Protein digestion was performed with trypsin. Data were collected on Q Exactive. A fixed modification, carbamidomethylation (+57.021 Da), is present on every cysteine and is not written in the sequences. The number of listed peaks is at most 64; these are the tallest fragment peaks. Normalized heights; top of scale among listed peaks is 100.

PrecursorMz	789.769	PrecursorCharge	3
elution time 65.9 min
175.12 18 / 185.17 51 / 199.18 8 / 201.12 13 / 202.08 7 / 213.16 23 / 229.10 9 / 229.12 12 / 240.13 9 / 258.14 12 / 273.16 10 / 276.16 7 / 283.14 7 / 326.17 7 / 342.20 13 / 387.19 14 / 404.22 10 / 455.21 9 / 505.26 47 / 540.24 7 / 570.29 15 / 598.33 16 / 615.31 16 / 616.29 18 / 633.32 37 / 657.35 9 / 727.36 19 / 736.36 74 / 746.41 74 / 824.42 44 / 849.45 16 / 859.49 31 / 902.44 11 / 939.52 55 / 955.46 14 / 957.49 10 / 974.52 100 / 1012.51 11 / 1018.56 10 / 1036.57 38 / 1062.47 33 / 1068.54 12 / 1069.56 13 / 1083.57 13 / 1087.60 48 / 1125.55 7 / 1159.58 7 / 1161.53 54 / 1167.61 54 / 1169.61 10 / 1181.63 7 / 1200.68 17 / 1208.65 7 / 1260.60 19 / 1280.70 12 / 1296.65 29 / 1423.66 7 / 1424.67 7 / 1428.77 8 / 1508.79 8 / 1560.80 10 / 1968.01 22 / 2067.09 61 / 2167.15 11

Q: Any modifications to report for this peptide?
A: Negative.

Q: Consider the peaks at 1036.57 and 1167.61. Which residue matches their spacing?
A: The residue matching the gap of 131.04 is methionine (M), residue mass 131.04.

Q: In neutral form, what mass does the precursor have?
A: Evaluating 3 × (m/z − 1.00728) gives 2366.285 Da.

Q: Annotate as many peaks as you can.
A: 276.16 (y2), 404.22 (y3), 505.26 (y4), 633.32 (y5), 746.41 (y6), 859.49 (y7), 974.52 (y8), 1087.60 (y9), 1200.68 (y10), 1428.77 (y12), 213.16 (b2), 939.52 (b9), 1036.57 (b10), 1167.61 (b11), 1280.70 (b12), 1508.79 (b14), 258.14 (y2-H2O), 387.19 (y3-NH3), 615.31 (y5-H2O), 616.29 (y5-NH3), 957.49 (y8-NH3), 1069.56 (y19-NH3++), 1018.56 (b10-H2O), 185.17 (a2), 201.12 (IS internal), 229.10 (PM internal), 229.12 (ID internal), 273.16 (SGK internal), 326.17 (PID internal), 342.20 (LLD internal), 455.21 (PIDE internal), 570.29 (PMLLD internal)

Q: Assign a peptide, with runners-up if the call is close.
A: VISGKPIDEPMLLDIIQTQEK (confident, 99%)

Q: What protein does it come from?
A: Phenylalanine--tRNA ligase beta subunit (pheT, A0A0B7GSH2, Treponema phagedenis), residues 141 to 161.